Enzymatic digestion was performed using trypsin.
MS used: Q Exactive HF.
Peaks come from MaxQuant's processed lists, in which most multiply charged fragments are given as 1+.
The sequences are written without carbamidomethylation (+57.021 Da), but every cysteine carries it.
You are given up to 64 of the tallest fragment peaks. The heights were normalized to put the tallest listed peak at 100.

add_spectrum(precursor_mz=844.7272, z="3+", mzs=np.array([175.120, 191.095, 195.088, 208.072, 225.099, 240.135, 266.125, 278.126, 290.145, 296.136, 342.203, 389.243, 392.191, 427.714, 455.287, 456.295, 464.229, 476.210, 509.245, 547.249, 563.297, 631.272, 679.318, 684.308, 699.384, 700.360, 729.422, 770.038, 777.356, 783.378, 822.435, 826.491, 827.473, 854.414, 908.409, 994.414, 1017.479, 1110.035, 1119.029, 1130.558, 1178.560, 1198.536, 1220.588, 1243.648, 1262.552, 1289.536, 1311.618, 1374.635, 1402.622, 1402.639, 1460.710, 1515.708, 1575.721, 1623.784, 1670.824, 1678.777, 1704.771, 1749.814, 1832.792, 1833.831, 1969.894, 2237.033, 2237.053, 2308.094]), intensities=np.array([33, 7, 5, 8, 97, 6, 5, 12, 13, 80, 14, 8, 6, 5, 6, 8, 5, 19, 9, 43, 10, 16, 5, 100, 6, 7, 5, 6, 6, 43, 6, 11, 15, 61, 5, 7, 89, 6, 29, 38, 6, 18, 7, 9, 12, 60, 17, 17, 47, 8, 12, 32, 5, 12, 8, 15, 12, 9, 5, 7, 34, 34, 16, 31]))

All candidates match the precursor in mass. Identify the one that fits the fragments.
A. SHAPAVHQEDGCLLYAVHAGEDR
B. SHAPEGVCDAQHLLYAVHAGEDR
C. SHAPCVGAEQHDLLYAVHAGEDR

A; SHAPAVHQEDGCLLYAVHAGEDR.

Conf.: 99%
Matched peaks: 684.308 [y6], 225.099 [b2], 1017.479 [y9], 296.136 [b3], 854.414 [y8], 1289.536 [b12], 1402.622 [b13], 783.378 [y7], 547.249 [y5], 1130.558 [y10], 1969.894 [y17], 2237.033 [y20], 175.120 [y1], 1515.708 [b14], 2308.094 [y21], 1119.029 [y20++], 476.210 [y4], 1374.635 [a13], 1678.777 [b15], 290.145 [y2], 278.126 [b3-H2O], 1460.710 [y13], 1704.771 [y15], 563.297 [b6], 1243.648 [y11], 1749.814 [b16], 509.245 [y9++], 700.360 [b7], 240.135 [APA internal], 392.191 [y7++], 770.038 [y21+++], 1110.035 [y20-H2O++], 908.409 [y16-NH3++], 266.125 [HQ internal], 427.714 [y8++], 1575.721 [y14], 464.229 [b5]